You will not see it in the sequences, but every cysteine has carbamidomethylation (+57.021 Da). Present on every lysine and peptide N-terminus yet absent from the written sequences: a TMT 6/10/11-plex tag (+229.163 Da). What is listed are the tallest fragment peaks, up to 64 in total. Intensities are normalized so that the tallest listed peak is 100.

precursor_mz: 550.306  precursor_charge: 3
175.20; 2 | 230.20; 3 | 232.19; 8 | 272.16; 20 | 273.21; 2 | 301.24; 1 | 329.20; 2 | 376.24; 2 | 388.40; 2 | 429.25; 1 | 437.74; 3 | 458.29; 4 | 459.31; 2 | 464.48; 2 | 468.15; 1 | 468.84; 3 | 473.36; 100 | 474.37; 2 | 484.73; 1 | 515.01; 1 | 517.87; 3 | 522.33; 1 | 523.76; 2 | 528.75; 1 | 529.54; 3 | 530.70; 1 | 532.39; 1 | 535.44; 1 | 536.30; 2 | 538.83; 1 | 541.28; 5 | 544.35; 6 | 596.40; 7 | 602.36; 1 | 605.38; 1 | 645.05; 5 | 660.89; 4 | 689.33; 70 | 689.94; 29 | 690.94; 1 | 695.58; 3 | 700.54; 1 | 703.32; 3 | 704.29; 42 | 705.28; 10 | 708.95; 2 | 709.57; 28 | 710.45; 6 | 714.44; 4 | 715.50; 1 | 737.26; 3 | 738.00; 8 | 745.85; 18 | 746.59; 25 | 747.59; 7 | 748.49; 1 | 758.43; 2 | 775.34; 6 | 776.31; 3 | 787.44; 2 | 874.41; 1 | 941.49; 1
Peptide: VEMDAVGKEGR (prob. 99%)
Bond coverage: 6 of 10
Protein match: Carbamoyl-phosphate synthase [ammonia], mitochondrial (Cps1, P07756)
Residues: 1176-1186
Measured neutral mass: 1647.896 Da
Specificity: one end was not made by the enzyme
Order not fixed by the main ion series: M3-D4, A5-K8
Fragment assignments: 175.20 y1, 232.19 y2, 473.36 y7^2, 596.40 y9^2, 660.89 y10^2, 329.20 b1, 458.29 b2, 704.29 b4, 645.05 b8^2, 709.57 b9^2, 738.00 b10^2, 459.31 b2 13C, 705.28 b4 13C

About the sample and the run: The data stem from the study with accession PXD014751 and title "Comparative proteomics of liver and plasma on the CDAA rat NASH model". The origin of the sample is Rattus norvegicus. Sample conditions: strain: Han Wistar (RjHan:WI); time: 12 weeks on diet; diet: CDAA and CSAA animals mixed in one TMT plex. The proteins underwent trypsin digestion. Spectra were recorded on Orbitrap Fusion Lumos using CID fragmentation. Fragment m/z values are accurate only to about 0.5.